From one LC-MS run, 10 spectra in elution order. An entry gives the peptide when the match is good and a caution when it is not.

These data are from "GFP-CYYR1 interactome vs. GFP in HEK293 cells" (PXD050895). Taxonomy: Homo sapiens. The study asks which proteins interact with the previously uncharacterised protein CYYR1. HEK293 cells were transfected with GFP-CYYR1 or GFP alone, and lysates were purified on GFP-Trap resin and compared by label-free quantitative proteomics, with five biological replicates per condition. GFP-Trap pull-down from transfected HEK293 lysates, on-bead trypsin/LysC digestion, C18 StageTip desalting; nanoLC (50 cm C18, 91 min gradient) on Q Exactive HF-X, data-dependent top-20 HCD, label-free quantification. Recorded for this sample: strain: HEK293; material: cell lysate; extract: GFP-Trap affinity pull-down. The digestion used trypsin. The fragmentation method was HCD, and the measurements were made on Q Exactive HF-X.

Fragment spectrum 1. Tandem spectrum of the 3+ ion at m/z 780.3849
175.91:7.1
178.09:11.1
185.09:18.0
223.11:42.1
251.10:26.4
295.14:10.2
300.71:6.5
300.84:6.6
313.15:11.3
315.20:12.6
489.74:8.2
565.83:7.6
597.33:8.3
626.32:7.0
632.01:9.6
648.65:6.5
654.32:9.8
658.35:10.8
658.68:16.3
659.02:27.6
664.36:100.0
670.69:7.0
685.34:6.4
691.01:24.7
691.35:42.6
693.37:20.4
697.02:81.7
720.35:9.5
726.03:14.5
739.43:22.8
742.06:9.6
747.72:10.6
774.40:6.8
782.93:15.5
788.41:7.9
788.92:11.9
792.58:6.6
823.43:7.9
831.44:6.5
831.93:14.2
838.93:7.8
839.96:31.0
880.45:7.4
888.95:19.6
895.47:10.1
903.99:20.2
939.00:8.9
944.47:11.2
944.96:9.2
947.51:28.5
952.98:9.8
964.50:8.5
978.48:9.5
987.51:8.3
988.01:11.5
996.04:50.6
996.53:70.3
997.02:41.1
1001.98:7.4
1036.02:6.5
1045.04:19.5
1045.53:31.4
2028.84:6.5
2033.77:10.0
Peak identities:
a_2: 223.11
b_2: 251.10
internal PSQ-H2O: 295.14
internal PSQ: 313.15
y_3: 315.20
y_8(2+): 489.74
y_10-H3PO4(2+): 565.83
y_18(3+): 697.02
y_19(3+): 726.03
y_13-H3PO4(2+): 739.43
precursor-H3PO4(3+): 747.72
y_14-H3PO4(2+): 782.93
y_13(2+): 788.41
y_14(2+): 831.93
y_15-H3PO4(2+): 839.96
y_15(2+): 888.95
y_16-H3PO4(2+): 903.99
y_16-NH3(2+): 944.47
y_17-H3PO4(2+): 947.51
y_16(2+): 952.98
y_8: 978.48
y_18-H3PO4(2+): 996.04
y_18-H2O(2+): 1036.02
Proposed peptide: YSPSQNSPIHHIPSRRS(ph)PAK
Estimated probability: 0.75
Lower-ranked matches: YSPSQNSPIHHIPS(ph)RRSPAK (confidence 0.10)
These differ only in where the modification sits.
Source protein: Bcl-2-associated transcription factor 1 (BCLAF1, Q9NYF8)

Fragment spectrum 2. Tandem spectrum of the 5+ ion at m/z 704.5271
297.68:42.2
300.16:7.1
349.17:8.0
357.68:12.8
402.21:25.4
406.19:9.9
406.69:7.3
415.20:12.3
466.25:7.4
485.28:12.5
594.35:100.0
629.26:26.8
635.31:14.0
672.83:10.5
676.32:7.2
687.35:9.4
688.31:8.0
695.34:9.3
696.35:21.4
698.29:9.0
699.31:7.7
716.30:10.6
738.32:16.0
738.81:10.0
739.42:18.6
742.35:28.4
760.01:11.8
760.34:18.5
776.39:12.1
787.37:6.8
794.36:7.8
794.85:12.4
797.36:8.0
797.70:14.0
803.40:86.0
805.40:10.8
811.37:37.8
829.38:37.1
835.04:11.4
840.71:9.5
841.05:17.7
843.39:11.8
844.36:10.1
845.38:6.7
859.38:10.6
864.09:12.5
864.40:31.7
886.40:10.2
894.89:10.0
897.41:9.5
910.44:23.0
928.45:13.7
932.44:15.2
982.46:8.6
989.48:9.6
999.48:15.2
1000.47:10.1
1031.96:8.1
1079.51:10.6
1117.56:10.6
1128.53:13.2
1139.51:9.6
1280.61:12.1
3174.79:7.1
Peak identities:
y_5(2+): 297.68
b_7-H2O(2+): 406.19
b_7-NH3(2+): 406.69
b_7(2+): 415.20
y_5: 594.35
b_5: 629.26
y_18(3+): 688.31
b_6: 742.35
y_20(3+): 760.01
y_20(3+) 13C: 760.34
y_21(3+): 797.70
b_7-H2O: 811.37
b_7: 829.38
y_22(3+): 840.71
y_22(3+) 13C: 841.05
y_7: 844.36
y_23(3+): 864.40
y_24(3+): 897.41
b_8-H2O: 910.44
b_8: 928.45
b_9-NH3: 982.46
b_9: 999.48
y_18(2+): 1031.96
b_10: 1128.53
y_20(2+): 1139.51
Proposed peptide: AYHEQLSVAEITNACFEPANQMVKC(diox)DPRHGK
Estimated probability: 0.15
Lower-ranked matches: AYHEQLSVAEITNAC(diox)FEPANQMVKCDPRHGK (confidence 0.10); AYHEQLSVAEITNACFEPANQM(diox)VKCDPRHGK (confidence 0.10)
These differ only in where the modification sits.

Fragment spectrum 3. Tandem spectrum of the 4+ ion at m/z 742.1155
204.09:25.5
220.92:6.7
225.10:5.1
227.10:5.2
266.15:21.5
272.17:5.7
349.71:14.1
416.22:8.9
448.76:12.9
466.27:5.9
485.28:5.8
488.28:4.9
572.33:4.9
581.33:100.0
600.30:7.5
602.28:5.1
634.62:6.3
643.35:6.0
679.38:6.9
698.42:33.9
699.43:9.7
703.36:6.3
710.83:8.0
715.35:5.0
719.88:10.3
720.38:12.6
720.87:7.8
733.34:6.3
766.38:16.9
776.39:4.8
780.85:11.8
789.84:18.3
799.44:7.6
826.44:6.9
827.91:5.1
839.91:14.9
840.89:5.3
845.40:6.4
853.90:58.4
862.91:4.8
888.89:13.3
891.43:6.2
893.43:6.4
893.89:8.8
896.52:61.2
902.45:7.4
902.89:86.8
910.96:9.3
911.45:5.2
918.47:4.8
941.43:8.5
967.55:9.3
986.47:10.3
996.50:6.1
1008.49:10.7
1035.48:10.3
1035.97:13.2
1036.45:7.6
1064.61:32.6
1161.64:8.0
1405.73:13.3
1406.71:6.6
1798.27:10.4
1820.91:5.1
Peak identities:
internal PE: 227.10
internal PPA: 266.15
y_6(2+): 349.71
b_4: 416.22
y_8(2+): 448.76
y_4: 488.28
y_11-H2O(2+): 572.33
y_11(2+): 581.33
b_6: 600.30
b_17(3+): 602.28
b_18(3+): 634.62
y_6: 698.42
b_13(2+): 710.83
b_8-H3PO4: 766.38
b_15-H2O(2+): 780.85
b_15(2+): 789.84
b_17-H3PO4(2+): 853.90
b_17-H2O(2+): 893.89
y_8: 896.52
b_18-H3PO4(2+): 902.45
b_17(2+): 902.89
y_9: 967.55
b_20-H3PO4(2+): 986.47
b_20(2+): 1035.48
y_10: 1064.61
y_11: 1161.64
Proposed peptide: SATRPSPS(ph)PERSSTGPEPPAPTPLLAER
Estimated probability: 0.60
Lower-ranked matches: SATRPS(ph)PSPERSSTGPEPPAPTPLLAER (confidence 0.15); SATRPSPSPERSS(ph)TGPEPPAPTPLLAER (confidence 0.05)
These differ only in where the modification sits.

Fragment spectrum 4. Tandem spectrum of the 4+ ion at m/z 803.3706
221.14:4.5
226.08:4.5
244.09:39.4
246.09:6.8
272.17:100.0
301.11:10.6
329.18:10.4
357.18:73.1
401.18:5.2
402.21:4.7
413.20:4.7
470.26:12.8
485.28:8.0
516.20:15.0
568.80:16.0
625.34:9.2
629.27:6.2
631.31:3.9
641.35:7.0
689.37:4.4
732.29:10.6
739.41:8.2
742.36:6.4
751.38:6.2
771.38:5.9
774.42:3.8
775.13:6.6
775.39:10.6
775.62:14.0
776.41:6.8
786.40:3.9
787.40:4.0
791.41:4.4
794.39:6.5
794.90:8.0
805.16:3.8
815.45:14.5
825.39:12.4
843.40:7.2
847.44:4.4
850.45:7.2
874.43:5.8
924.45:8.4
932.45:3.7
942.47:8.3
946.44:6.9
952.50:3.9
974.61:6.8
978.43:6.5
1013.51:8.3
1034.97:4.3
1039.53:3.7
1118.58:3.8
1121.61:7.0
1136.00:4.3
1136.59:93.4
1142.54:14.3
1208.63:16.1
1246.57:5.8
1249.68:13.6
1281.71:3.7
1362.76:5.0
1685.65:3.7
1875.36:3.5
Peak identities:
y_2: 272.17
internal ITN: 329.18
b_7-H2O(2+): 413.20
b_5: 629.27
b_6: 742.36
b_14(2+): 771.38
b_7-H2O: 825.39
b_7: 843.40
b_8-H2O: 924.45
b_8: 942.47
y_17(2+): 978.43
b_9: 1013.51
y_18(2+): 1034.97
Proposed peptide: AYHEQLTVAEITNACFEPANQM(diox)VKCDPR
Estimated probability: 0.20
Lower-ranked matches: AYHEQLTVAEITNACFEPANQMVKC(diox)DPR (confidence 0.10); AYHEQLTVAEITNAC(diox)FEPANQMVKCDPR (confidence 0.10)
These differ only in where the modification sits.

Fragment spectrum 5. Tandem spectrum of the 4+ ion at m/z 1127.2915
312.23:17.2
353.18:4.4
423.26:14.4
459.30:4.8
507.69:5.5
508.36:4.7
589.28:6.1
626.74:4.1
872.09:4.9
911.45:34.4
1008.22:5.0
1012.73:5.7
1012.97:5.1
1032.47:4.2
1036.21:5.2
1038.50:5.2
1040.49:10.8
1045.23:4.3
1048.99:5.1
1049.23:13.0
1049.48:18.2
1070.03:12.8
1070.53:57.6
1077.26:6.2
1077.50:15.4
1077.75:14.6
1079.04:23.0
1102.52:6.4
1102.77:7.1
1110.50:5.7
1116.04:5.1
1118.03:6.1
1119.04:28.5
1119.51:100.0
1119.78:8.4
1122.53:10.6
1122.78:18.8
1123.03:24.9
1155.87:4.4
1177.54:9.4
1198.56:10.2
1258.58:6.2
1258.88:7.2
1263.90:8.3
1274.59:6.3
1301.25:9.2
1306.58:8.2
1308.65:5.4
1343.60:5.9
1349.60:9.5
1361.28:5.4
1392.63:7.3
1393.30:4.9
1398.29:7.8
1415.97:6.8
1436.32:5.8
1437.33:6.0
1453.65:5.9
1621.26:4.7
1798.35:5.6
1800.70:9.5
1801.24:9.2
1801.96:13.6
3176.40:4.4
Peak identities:
b_3: 312.23
y_3: 423.26
b_4: 459.30
y_9(2+): 589.28
b_22(3+): 872.09
y_7: 911.45
y_8: 1040.49
precursor-NH3(4+): 1122.53
precursor-NH3(4+) 13C: 1122.78
precursor-NH3(4+) 13C2: 1123.03
y_9: 1177.54
y_19(2+): 1198.56
y_31(3+): 1263.90
y_32(3+): 1306.58
b_34(3+): 1361.28
y_11: 1392.63
y_34(3+): 1398.29
Proposed peptide: VVIFQQEQENKIQSHSRGEYNVYSTFQSHEPEFDYLK as its M+2 isotope
Estimated probability: 0.50
Lower-ranked matches: VVIFQQEQENKIQSHSRGEYN(deam)VYSTFQSHEPEFDYLK as its M+1 isotope (confidence 0.10); VVIFQQEQEN(deam)KIQSHSRGEYNVYSTFQSHEPEFDYLK as its M+1 isotope (confidence 0.10)
A deamidated peptide is hard to tell from a heavier isotope of the unmodified one.

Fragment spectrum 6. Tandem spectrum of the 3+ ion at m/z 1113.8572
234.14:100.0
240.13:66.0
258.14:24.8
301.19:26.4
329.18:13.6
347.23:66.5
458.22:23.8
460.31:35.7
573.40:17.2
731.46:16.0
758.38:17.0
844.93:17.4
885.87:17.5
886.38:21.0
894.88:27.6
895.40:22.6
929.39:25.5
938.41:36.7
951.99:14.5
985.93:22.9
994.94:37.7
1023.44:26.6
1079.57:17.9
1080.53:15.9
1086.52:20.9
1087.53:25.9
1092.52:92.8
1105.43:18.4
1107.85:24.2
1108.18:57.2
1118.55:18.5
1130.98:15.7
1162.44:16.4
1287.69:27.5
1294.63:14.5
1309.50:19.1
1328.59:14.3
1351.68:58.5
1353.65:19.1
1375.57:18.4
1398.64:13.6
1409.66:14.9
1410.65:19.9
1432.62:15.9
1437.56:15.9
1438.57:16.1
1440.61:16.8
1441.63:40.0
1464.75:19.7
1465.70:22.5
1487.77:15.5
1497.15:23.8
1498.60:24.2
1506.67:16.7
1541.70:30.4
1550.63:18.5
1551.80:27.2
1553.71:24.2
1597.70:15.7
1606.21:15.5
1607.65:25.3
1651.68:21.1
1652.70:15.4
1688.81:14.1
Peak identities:
y_2: 234.14
b_2-H2O: 240.13
b_2: 258.14
y_3: 347.23
y_4: 460.31
y_5: 573.40
y_7: 731.46
y_18(2+): 844.93
b_16-H2O(2+): 885.87
b_16-NH3(2+): 886.38
b_16(2+): 894.88
b_17-H2O(2+): 929.39
b_17(2+): 938.41
y_20(2+): 951.99
b_18-H2O(2+): 985.93
b_18(2+): 994.94
b_19(2+): 1023.44
y_11: 1079.57
precursor-CH4SO(3+): 1092.52
b_10: 1105.43
precursor-H2O(3+): 1107.85
precursor-NH3(3+): 1108.18
b_22(2+): 1130.98
b_11: 1162.44
y_14: 1294.63
b_12: 1309.50
y_15: 1351.68
b_28-NH3(2+): 1375.57
b_13: 1437.56
b_13 13C: 1438.57
b_29(2+): 1440.61
y_16: 1464.75
b_30(2+): 1497.15
y_31(2+): 1541.70
b_14: 1550.63
y_17: 1551.80
b_31(2+): 1553.71
y_32-NH3(2+): 1597.70
y_32(2+): 1606.21
b_15: 1651.68
Proposed peptide: KESESCD(-h2o)CLQGFQLTHSLGGGTGSGM(ox)GTLLISK
Estimated probability: 0.20
Lower-ranked matches: KES(-h2o)ESCDCLQGFQLTHSLGGGTGSGM(ox)GTLLISK (confidence 0.20); KESES(-h2o)CDCLQGFQLTHSLGGGTGSGM(ox)GTLLISK (confidence 0.20); KESE(-h2o)SCDCLQGFQLTHSLGGGTGSGM(ox)GTLLISK (confidence 0.20)
These differ only in where the modification sits.

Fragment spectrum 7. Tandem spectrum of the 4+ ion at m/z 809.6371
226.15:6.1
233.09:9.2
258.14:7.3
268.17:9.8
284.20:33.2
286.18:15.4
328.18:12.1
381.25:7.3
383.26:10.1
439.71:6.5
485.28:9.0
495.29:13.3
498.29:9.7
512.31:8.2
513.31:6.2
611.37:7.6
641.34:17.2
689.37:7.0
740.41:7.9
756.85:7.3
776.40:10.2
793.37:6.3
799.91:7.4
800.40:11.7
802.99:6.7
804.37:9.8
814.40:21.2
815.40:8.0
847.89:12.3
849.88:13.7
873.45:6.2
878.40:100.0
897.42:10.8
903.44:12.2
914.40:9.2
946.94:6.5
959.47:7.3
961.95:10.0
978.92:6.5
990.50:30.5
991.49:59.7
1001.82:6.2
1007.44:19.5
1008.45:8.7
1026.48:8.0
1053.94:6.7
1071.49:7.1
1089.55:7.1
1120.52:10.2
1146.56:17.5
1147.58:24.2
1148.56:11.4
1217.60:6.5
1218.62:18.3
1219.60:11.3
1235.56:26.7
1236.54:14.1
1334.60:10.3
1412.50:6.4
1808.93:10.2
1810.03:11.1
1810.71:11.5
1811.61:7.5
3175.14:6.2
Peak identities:
b_2: 233.09
y_13(2+): 847.89
y_14(2+): 897.42
y_15(2+): 961.95
b_17-H2O(2+): 990.50
b_9: 1071.49
Proposed peptide: TMLITHMQDLQEVTQDLHYENFRSER as its M+1 isotope
Estimated probability: 0.55

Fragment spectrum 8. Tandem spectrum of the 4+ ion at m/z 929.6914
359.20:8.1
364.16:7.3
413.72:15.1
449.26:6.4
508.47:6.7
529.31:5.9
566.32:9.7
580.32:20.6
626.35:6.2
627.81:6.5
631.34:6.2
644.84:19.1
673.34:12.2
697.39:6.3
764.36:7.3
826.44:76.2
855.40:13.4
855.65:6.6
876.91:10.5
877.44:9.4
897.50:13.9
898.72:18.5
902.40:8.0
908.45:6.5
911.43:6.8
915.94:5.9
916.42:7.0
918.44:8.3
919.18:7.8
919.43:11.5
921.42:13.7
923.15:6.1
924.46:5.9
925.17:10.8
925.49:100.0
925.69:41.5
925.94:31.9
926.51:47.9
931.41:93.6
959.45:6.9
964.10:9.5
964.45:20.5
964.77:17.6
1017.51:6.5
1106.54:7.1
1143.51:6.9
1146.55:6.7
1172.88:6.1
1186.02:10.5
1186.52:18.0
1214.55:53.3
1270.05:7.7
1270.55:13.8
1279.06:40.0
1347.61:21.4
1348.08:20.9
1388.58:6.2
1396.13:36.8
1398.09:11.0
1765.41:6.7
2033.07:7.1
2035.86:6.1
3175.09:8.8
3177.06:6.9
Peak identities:
y_3: 359.20
internal PHE: 364.16
b_7(2+): 413.72
y_5: 529.31
b_10(2+): 580.32
b_11(2+): 644.84
b_12(2+): 673.34
b_6: 697.39
b_7: 826.44
y_24(3+): 898.72
precursor-H2O(4+): 925.17
b_8: 925.49
y_26(3+): 964.10
b_18(2+): 1017.51
y_21(2+): 1186.02
y_21(2+) 13C: 1186.52
y_22(2+): 1214.55
y_23-H2O(2+): 1270.05
y_23-NH3(2+): 1270.55
y_23(2+): 1279.06
y_24(2+): 1347.61
y_25(2+): 1396.13
Proposed peptide: ALDRLQEVPHEGPM(ox)CDLLWSD(-h2o)PDDRGGWGISPR
Estimated probability: 0.05
Lower-ranked matches: ALDRLQEVPHEGPM(ox)CDLLWSDPD(-h2o)DRGGWGISPR (confidence 0.05); ALDRLQEVPHEGPM(ox)CDLLWSDPDD(-h2o)RGGWGISPR (confidence 0.05); ALDRLQEVPHEGPM(ox)CDLLWS(-h2o)DPDDRGGWGISPR (confidence 0.05)
These differ only in where the modification sits.

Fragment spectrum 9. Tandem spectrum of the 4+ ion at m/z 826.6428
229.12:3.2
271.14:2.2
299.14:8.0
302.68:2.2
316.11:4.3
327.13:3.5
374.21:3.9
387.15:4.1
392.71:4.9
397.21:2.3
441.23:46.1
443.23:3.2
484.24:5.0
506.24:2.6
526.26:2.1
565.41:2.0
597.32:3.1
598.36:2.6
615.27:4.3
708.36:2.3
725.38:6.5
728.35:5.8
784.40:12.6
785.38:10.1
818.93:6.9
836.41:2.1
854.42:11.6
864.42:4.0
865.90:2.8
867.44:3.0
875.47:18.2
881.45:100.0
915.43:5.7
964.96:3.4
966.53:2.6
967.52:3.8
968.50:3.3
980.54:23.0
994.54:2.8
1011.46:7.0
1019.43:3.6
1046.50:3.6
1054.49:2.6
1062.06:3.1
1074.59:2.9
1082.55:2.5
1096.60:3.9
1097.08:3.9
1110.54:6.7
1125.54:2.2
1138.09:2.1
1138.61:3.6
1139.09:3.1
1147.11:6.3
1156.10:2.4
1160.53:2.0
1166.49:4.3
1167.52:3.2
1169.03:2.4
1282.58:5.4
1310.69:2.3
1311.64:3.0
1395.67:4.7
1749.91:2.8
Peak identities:
b_3: 316.11
b_4: 387.15
y_3: 397.21
y_4: 484.24
y_5: 597.32
y_6-NH3: 708.36
y_6: 725.38
y_7-H2O: 836.41
y_7: 854.42
y_8: 967.52
b_18(2+): 1054.49
y_9: 1082.55
b_20-NH3(2+): 1160.53
b_20(2+): 1169.03
Proposed peptide: DAEAWFNEKSKELTTEIDNN(deam)IEQISSYK
Estimated probability: 0.65
Lower-ranked matches: DAEAWFNEKSKELTTEIDN(deam)NIEQISSYK (confidence 0.20)
These differ only in where the modification sits.
Source protein: Keratin, type I cytoskeletal 10 (KRT10, P13645)

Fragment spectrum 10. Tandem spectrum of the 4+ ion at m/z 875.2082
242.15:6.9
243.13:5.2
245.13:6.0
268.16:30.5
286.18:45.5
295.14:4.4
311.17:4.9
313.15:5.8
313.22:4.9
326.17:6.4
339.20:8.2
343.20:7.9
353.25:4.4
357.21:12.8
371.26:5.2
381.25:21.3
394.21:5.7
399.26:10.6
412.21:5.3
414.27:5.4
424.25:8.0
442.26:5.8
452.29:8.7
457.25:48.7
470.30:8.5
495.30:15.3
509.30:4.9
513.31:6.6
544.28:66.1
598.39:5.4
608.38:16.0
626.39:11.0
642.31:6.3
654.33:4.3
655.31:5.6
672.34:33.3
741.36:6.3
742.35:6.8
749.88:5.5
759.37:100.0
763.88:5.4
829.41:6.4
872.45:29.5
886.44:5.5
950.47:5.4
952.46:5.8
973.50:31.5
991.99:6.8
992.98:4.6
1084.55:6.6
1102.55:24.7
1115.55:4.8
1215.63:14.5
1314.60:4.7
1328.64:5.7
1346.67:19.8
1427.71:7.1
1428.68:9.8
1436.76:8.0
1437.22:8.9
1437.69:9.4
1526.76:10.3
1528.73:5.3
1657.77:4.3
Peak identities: nothing assigned
Proposed peptide: unassigned